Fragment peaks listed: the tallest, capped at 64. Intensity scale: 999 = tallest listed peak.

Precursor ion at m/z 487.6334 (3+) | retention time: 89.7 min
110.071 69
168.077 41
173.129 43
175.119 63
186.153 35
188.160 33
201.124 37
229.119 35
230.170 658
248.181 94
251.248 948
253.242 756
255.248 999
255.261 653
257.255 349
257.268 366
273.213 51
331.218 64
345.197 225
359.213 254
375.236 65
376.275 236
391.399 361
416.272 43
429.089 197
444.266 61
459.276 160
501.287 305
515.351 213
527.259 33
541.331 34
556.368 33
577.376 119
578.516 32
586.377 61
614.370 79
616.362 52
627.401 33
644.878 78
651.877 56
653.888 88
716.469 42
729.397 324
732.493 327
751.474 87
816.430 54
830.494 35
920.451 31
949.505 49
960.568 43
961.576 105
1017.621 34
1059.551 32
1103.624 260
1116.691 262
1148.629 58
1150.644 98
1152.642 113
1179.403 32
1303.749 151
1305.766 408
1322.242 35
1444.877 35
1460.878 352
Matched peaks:
y1 +K(tmt) 376.275
y4 +SLR 732.493
y7 +GLD 1017.621
y8 +V 1116.691
b1 +(tmt)-D 345.197
b2 +V 444.266
b3 +G 501.287
b4 +L 614.370
b5 +D 729.397
b6 +S 816.430
y2-NH3 515.351
y5-NH3 830.494
a2 416.272
a4 586.377
prec 1460.878
intact tag 230.170
Ranking:
1) (tmt)-DVGLDSLRK(tmt) | 0.99
Modifications: a TMT 6/10/11-plex tag on the N-terminus and a TMT 6/10/11-plex tag on K9; Molecular formula: C58[13C]8H115N15[15N]2O19; Calculated monoisotopic mass: 1459.8764 Da; Explained intensity: 30%; Protein match: Iron-sulfur clusters transporter ABCB7, mitochondrial (A0A3Q2DCJ0); Taxon: Cyprinodon variegatus

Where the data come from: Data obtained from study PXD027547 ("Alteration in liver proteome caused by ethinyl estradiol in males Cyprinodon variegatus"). Sample organism: Cyprinodon variegatus. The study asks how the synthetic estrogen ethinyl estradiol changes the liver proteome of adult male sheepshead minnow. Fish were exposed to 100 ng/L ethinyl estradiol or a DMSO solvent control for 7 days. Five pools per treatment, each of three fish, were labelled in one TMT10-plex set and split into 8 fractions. Recorded for this sample: run type: fraction series; material: liver; sex: male; TMT mix: 5 ethinyl estradiol 100 ng/L pools and 5 solvent control (DMSO) pools; time: 7 days exposure. The digest was prepared with trypsin. Instrument = LTQ Orbitrap Elite.